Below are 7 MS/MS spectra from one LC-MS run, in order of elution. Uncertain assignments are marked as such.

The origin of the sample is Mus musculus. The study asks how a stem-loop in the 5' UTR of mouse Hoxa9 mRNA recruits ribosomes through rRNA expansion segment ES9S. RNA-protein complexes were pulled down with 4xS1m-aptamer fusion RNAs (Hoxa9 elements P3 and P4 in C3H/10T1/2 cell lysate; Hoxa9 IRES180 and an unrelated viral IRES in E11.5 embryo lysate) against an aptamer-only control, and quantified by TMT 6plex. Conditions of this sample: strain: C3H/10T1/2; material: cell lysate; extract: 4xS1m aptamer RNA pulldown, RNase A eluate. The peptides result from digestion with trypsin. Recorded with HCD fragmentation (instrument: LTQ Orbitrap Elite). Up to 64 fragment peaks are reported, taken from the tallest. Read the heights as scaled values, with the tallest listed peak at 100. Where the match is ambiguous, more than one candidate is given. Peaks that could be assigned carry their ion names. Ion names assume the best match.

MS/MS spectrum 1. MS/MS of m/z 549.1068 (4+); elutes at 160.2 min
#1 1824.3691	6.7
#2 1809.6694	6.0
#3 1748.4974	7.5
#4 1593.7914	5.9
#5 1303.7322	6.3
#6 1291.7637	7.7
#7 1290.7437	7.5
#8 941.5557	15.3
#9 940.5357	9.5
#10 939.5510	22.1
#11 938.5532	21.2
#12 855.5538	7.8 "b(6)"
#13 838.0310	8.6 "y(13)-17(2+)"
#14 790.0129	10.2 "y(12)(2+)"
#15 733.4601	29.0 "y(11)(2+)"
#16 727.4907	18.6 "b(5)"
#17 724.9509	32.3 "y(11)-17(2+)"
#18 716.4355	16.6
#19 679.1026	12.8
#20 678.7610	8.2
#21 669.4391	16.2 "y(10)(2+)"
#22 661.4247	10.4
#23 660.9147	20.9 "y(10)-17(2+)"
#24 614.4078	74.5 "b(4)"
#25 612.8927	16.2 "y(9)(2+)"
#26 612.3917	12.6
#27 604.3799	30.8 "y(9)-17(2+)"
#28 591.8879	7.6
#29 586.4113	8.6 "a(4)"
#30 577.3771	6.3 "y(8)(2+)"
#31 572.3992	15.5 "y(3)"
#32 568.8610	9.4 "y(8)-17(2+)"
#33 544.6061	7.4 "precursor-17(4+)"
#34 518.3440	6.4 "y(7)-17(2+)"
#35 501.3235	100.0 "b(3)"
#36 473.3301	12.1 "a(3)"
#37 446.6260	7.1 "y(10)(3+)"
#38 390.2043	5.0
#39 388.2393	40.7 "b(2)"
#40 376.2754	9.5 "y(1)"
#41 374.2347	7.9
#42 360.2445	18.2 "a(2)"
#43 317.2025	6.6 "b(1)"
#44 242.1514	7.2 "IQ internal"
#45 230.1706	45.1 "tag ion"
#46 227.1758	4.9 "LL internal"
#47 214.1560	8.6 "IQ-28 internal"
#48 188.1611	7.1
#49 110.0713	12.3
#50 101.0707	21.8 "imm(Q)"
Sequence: [TMT6plex]-SALLIQLATARPRPVK[TMT6plex] picked at isotope +1 99%
Chemical formula: C94[13C]8H180N26[15N]2O24 | Bond coverage: 10 of 15 | From protein: tRNA-splicing endonuclease subunit Sen34 (Tsen34, Q8BMZ5) | Position in protein: 187-202 | Measured neutral mass: 2192.398 Da (M+1 peak) | Order taken from the database: T9-R13, P14-V15

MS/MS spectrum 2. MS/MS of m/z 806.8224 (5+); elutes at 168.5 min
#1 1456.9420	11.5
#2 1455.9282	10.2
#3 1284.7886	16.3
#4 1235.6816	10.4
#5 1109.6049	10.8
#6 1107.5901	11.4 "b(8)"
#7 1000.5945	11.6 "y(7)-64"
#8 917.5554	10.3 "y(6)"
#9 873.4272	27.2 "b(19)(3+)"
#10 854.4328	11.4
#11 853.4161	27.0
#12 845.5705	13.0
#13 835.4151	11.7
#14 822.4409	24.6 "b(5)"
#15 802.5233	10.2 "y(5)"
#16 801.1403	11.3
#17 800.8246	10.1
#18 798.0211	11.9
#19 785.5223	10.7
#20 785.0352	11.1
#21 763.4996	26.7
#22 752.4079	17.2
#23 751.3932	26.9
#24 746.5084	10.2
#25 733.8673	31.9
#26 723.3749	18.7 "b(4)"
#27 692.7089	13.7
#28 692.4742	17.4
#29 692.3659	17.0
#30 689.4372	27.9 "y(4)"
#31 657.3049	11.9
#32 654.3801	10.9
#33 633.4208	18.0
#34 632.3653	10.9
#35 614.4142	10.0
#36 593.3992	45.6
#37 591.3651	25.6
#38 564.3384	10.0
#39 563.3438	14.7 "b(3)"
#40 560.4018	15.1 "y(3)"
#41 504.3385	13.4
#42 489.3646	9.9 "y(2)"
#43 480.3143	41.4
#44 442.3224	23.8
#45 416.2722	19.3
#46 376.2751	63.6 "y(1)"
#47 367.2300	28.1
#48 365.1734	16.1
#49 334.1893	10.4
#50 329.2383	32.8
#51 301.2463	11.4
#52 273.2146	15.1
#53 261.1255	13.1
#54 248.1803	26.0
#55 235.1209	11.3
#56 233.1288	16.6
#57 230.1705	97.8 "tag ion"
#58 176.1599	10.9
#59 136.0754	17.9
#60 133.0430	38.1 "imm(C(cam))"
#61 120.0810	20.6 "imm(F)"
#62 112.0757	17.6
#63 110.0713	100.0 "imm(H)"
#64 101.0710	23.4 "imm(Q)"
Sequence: [TMT6plex]-FSVC[Carbamidomethyl]VLGDQQHC[Carbamidomethyl]DEAK[TMT6plex]AVDIPHM[Oxidation]DIEALK[TMT6plex] picked at isotope +1 75%; alternatively [TMT6plex]-FSVC[Carbamidomethyl]VLGDQQH[Oxidation]C[Carbamidomethyl]DEAK[TMT6plex]AVDIPHMDIEALK[TMT6plex] picked at isotope +1 5%; alternatively [TMT6plex]-FSVC[Carbamidomethyl]VLGDQQHC[Carbamidomethyl]DEAK[TMT6plex]AVDIPH[Oxidation]MDIEALK[TMT6plex] picked at isotope +1 5%
The doubt is over which residue is modified.
From protein: Ribosomal protein (Rpl10a, Q5XJF6) | Position in protein: 63-91 | Measured neutral mass: 4029.076 Da (M+1 peak)

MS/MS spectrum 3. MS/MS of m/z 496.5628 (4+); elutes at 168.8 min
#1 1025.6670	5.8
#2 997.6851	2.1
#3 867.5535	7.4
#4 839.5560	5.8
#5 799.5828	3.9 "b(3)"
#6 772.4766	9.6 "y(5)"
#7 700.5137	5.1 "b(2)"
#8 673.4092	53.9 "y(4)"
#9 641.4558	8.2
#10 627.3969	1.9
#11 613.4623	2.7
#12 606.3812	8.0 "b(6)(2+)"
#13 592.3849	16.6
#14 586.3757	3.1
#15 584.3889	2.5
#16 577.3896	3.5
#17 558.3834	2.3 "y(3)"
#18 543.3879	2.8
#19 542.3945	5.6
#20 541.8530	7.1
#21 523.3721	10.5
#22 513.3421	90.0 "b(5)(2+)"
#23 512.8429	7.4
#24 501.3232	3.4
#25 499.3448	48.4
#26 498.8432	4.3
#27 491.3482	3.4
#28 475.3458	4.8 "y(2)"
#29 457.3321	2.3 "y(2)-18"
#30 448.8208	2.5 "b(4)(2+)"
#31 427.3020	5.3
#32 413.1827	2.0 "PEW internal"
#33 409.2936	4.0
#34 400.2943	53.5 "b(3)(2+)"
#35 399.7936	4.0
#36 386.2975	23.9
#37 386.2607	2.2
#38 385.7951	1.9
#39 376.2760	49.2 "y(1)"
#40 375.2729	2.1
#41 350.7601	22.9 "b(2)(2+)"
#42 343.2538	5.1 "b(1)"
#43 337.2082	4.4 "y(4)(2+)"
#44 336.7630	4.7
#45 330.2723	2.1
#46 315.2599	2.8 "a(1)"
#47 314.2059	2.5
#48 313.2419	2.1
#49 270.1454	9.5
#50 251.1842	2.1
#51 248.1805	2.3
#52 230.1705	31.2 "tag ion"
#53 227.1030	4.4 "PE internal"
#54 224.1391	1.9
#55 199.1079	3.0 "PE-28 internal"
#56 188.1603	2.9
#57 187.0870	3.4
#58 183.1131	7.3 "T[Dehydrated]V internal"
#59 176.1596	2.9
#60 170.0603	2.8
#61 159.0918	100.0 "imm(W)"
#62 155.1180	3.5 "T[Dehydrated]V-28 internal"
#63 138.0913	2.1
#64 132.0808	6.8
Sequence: [TMT6plex]-LK[TMT6plex]VPEWVDT[Dehydrated]VK[TMT6plex] 50%; alternatively [TMT6plex]-LK[TMT6plex]VPEWVD[Dehydrated]TVK[TMT6plex] 40%
The doubt is over which residue is modified.
From protein: Small ribosomal subunit protein eS19 (Rps19, Q9CZX8) | Position in protein: 28-38 | Measured neutral mass: 1982.222 Da

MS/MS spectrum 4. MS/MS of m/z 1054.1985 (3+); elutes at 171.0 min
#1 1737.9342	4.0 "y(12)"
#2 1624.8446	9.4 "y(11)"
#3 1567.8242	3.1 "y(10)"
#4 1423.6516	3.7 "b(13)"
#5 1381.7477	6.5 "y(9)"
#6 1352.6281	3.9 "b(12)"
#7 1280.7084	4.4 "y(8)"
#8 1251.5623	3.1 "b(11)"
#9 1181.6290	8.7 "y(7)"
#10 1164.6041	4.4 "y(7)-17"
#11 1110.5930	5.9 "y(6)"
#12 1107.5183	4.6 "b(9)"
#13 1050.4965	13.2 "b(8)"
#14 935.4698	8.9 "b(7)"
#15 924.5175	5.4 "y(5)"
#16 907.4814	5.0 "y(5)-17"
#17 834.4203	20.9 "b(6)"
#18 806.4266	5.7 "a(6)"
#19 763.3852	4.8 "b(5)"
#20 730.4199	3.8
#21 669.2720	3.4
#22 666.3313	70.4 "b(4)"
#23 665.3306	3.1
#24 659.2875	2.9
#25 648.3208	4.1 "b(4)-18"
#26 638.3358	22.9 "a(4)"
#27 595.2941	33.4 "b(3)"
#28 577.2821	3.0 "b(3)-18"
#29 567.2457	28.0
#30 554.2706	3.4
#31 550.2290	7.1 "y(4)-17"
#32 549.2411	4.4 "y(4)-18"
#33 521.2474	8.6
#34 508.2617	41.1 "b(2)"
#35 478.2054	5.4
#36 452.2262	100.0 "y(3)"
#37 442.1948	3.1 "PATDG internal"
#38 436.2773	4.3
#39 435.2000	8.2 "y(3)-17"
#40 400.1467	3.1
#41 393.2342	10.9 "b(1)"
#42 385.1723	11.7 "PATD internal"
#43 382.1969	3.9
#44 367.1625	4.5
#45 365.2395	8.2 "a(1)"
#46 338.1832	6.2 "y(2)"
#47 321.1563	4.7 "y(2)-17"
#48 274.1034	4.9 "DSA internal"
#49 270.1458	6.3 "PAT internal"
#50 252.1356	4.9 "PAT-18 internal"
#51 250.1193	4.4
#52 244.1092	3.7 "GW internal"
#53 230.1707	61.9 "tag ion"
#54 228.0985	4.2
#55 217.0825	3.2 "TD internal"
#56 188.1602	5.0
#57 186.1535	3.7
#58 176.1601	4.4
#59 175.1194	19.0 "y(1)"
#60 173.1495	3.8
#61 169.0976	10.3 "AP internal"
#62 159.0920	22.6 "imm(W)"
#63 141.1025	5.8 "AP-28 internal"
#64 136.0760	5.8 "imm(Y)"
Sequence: [TMT6plex]-YDSAPATDGSGTALGWTVAWK[TMT6plex]N[Deamidated]NYR 98%
Chemical formula: C136[13C]8H212N34[15N]2O44 | Precursor error: +2.2 ppm | Bond coverage: 22 of 24 | From protein: Streptavidin (P22629) | Position in protein: 84-108 | Measured neutral mass: 3159.574 Da | Order taken from the database: S10-G11, K21-N22

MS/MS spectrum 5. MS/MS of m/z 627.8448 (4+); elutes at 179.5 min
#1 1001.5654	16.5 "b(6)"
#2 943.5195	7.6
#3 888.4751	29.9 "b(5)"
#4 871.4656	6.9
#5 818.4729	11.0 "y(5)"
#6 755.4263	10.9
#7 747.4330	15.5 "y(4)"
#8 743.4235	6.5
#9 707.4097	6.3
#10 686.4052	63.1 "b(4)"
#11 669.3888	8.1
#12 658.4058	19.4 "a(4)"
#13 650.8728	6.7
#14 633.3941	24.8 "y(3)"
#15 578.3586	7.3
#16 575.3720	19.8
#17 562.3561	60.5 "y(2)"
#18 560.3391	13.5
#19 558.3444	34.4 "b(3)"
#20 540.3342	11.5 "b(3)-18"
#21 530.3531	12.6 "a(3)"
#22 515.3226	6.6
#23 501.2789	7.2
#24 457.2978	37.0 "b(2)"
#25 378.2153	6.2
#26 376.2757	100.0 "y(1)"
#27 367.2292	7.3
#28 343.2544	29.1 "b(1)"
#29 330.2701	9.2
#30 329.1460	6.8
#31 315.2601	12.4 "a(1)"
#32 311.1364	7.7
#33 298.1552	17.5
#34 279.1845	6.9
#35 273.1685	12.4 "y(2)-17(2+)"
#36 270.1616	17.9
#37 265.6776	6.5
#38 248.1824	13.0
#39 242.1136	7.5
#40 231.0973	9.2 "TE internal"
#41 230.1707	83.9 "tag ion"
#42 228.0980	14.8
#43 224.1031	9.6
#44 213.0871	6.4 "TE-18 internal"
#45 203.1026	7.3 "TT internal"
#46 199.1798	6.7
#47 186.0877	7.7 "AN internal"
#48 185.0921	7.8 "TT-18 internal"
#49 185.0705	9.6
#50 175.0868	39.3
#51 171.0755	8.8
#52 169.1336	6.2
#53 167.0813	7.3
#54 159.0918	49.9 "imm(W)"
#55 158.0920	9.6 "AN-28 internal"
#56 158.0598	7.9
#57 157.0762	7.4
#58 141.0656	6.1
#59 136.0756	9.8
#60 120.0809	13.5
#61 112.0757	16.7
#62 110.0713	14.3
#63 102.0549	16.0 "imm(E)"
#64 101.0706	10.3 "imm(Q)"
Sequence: [TMT6plex]-INTQW[Oxidation]LLTSGTTEANAWK[TMT6plex] 90%
Chemical formula: C107[13C]8H180N26[15N]2O34 | Precursor error: +3.0 ppm | Bond coverage: 11 of 17 | From protein: Streptavidin (P22629) | Position in protein: 128-145 | Measured neutral mass: 2507.350 Da | Order taken from the database: L7-E13

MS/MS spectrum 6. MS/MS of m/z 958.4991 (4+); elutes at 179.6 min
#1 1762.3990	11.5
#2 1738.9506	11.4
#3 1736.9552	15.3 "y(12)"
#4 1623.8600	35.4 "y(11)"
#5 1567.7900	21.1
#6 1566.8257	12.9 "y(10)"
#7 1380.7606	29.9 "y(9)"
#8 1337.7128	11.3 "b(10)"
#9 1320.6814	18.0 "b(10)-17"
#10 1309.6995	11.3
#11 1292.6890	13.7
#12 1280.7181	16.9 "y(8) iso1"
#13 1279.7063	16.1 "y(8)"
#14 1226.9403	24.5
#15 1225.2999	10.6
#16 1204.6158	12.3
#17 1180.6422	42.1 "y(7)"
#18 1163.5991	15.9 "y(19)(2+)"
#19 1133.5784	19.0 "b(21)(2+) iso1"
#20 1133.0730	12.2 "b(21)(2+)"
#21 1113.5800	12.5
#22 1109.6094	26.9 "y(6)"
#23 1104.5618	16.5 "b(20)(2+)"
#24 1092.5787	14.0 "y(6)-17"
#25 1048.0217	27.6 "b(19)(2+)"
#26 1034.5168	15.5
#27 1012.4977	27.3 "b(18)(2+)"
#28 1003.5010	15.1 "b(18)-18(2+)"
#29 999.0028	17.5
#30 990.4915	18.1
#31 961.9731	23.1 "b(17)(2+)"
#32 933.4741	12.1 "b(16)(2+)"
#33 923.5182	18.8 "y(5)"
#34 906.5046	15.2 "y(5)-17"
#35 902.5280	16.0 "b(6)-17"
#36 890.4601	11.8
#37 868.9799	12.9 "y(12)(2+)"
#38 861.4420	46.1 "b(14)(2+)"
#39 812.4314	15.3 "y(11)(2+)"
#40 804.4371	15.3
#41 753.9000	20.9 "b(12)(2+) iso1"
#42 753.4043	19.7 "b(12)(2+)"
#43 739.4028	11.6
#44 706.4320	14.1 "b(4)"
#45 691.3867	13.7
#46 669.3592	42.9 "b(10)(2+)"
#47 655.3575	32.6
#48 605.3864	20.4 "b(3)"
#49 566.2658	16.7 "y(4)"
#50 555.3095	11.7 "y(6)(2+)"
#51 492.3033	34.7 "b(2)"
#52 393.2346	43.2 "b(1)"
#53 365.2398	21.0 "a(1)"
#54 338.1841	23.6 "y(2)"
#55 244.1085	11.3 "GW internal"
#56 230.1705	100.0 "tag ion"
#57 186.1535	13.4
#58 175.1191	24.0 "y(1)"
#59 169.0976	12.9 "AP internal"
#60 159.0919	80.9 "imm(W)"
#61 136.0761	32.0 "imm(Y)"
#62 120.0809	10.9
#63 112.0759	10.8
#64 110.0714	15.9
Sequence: [TMT6plex]-YVLTGRYD[Dehydrated]SAPATDGSGTALGWTVAWK[TMT6plex]NNYR 65%; alternatively [TMT6plex]-YVLTGRYDS[Dehydrated]APATDGSGTALGWTVAWK[TMT6plex]NNYR 20%
The doubt is over which residue is modified.
From protein: Streptavidin (P22629) | Position in protein: 78-108 | Measured neutral mass: 3829.967 Da

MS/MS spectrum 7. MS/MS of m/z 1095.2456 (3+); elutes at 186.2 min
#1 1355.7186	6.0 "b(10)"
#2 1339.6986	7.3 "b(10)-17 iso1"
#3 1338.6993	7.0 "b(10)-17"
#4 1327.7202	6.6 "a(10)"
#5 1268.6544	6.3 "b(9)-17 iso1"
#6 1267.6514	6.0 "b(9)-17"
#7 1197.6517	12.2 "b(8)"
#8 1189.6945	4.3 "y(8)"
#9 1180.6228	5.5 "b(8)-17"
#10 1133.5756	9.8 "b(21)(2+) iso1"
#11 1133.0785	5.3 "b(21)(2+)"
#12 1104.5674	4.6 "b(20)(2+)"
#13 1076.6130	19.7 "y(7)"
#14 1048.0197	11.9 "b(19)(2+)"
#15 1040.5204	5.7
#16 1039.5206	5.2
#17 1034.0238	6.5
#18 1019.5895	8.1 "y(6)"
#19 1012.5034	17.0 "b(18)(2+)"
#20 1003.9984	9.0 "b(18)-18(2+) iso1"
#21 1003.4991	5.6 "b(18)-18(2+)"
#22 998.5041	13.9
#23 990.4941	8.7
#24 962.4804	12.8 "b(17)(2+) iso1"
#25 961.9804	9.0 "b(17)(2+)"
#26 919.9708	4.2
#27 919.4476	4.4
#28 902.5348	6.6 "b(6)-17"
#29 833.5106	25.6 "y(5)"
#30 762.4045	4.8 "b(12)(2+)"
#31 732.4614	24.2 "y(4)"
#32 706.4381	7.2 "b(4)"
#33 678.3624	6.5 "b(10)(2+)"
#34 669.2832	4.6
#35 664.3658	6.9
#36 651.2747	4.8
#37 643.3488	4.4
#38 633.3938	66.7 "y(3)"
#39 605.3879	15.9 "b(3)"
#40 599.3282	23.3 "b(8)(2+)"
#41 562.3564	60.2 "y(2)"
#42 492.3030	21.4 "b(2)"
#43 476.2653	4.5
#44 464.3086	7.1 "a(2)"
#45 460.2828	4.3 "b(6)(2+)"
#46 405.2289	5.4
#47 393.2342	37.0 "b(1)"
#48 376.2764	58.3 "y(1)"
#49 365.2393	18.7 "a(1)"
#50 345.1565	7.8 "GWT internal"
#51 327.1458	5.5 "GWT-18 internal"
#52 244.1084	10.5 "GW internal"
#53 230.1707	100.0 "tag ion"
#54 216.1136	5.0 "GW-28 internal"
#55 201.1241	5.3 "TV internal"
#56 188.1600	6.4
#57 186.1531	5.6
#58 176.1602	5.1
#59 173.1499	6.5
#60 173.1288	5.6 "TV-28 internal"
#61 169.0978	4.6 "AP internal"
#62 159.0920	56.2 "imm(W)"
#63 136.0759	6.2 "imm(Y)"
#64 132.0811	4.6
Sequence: [TMT6plex]-YVLTGRYDSAPATD[Dehydrated]GSGTALGWTVAWK[TMT6plex] 50%; alternatively [TMT6plex]-YVLTGRYDSAPAT[Dehydrated]DGSGTALGWTVAWK[TMT6plex] 20%; alternatively [TMT6plex]-YVLTGRYDSAPATDGS[Dehydrated]GTALGWTVAWK[TMT6plex] 15%
The doubt is over which residue is modified.
From protein: Streptavidin (P22629) | Position in protein: 78-104 | Measured neutral mass: 3282.715 Da